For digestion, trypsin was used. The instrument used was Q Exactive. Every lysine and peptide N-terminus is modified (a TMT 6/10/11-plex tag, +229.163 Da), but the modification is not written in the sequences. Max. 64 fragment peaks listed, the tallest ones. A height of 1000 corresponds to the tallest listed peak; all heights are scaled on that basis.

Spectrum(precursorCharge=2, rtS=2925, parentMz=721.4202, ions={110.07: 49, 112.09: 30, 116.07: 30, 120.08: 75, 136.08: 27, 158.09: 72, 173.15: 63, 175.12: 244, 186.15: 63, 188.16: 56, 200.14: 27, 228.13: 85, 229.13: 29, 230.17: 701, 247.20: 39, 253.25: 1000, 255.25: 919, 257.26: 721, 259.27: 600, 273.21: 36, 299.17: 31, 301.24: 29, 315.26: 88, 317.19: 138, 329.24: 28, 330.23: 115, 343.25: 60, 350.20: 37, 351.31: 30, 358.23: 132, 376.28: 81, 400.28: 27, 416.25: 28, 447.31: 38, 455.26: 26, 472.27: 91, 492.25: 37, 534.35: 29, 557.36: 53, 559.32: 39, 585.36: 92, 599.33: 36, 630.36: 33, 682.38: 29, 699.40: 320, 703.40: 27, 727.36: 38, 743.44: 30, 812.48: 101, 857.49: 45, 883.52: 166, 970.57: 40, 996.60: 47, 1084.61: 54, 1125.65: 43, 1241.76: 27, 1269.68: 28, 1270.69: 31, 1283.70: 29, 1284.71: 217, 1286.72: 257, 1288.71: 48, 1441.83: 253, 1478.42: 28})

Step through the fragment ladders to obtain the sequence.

The neutral mass calculated from the precursor m/z 721.4202 and charge 2+ is 1440.826 Da.

Series: y; read from: C-terminus; start: water plus a proton (19.018):
y1 175.12: +156.10 = R
y3 317.19: +142.07 = tentatively A + A
y5 559.32: +242.13 = perhaps E + L/I (order unknown)
y6 630.36: +71.04 = A
y7 743.44: +113.08 = L/I
y8 857.49: +114.05 = N
y9 970.57: +113.08 = L/I
y10 1084.61: +114.04 = N
Last y ion to MH+: 357.22 = Q with the terminal +229.16

b ladder from the N-terminus, baseline proton = 1.007:
b1 358.23: +357.22 = Q with the terminal +229.16
b2 472.27: +114.04 = N
b3 585.36: +113.09 = L/I
b4 699.40: +114.04 = N
b5 812.48: +113.08 = L/I
b6 883.52: +71.04 = A
b7 996.60: +113.08 = L/I
b8 1125.65: +129.05 = E
Spacing between the final b ion and MH+ minus water: 298.17 = a gap, not read here

Putting the steps together: QNLNLALE{142.07}R. This is not a full sequence. L stands for leucine or isoleucine, which have the same mass.

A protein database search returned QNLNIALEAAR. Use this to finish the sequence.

AA accounts for the 142.07 gap (calc. 142.074).
The peptide's calculated mass is 1440.825 Da.

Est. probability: 99%
Marked peaks: 230.17 = whole tag; 699.40 = b4; 1441.83 = precursor; 175.12 = y1; 883.52 = b6; 317.19 = y3; 358.23 = b1; 330.23 = a1; 812.48 = b5; 585.36 = b3; 472.27 = b2; 158.09 = y1-NH3; 1084.61 = y10; 557.36 = a3; 996.60 = b7; 857.49 = y8; 1125.65 = b8; 970.57 = y9; 559.32 = y5; 630.36 = y6; 299.17 = int(NIA); 743.44 = y7; 112.09 = imm R-NH3; 682.38 = b4-NH3; 229.13 = y2-NH3; 455.26 = int(NLNI)